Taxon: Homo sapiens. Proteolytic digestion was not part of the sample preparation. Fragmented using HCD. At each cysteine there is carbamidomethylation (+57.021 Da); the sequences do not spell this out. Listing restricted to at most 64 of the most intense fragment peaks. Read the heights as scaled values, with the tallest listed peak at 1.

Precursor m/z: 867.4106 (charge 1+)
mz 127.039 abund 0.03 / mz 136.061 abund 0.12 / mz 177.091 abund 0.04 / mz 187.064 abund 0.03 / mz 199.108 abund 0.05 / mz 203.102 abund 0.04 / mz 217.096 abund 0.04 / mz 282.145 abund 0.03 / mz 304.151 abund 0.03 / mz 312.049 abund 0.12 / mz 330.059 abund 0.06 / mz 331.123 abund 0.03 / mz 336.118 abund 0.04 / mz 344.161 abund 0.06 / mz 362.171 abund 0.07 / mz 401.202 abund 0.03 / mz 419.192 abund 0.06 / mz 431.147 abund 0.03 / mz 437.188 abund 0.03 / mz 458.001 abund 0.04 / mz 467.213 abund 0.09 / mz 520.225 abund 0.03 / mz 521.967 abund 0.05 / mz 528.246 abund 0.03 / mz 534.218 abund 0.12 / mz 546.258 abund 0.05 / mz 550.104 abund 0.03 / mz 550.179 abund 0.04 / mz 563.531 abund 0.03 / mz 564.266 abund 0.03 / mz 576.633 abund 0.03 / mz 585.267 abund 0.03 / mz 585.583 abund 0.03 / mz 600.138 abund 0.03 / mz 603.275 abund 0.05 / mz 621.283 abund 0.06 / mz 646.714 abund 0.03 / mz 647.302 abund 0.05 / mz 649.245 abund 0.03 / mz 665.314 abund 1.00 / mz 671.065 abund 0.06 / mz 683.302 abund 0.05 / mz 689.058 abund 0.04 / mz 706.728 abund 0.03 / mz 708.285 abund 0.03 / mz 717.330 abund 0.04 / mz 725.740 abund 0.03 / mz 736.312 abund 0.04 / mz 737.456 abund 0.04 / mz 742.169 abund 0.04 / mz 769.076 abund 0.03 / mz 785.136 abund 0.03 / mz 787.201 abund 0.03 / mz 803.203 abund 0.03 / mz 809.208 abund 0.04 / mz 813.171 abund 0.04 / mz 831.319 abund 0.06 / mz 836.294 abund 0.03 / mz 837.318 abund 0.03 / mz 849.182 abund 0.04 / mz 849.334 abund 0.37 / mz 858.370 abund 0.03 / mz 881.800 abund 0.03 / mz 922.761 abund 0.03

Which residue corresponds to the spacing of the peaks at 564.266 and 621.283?
The difference is 57.017, which corresponds to glycine (G), residue mass 57.021.

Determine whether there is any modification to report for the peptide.
No modification to report.

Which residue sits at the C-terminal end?
L/I = leucine or isoleucine.

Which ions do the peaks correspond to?
| m/z | ion |
|---|---|
| 665.314 | y6 |
| 534.218 | internal PTYGD |
| 467.213 | y4 |
| 362.171 | internal PTY |
| 344.161 | internal PTY-H2O |
| 621.283 | b6 |
| 419.192 | internal PTYG |
| 546.258 | b5-H2O |
| 647.302 | y6-H2O |
| 603.275 | b6-H2O |
| 336.118 | internal YGD |
| 736.312 | b7 |
| 203.102 | b2 |
| 564.266 | b5 |
| 401.202 | b4 |
| 304.151 | y3 |

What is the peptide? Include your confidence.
{"TTPTYGDL": 0.90, "TTTYPTPS": 0.10}
More than one sequence is compatible with the scan.